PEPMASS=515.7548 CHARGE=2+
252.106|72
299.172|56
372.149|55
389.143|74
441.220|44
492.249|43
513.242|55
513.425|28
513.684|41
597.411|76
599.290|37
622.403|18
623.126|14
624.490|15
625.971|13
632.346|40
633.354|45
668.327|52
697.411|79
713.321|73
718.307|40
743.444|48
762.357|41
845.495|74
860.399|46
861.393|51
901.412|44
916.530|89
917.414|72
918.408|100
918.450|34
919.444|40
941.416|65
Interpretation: IGFNASYMK
Probability: 99%
Mass error: -0.3 ppm
Matched intensity: 16%
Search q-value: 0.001
Residues whose order the peaks leave open: A5-S6, Y7-K9
Annotated peaks:
441.220	y3
599.290	y5
713.321	y6
860.399	y7
917.414	y8

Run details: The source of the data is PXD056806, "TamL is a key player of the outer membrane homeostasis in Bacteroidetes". The origin of the sample is Flavobacterium johnsoniae. Sample details: medium: CYE medium. Protease for the digest: trypsin. MS/MS acquired on timsTOF Pro.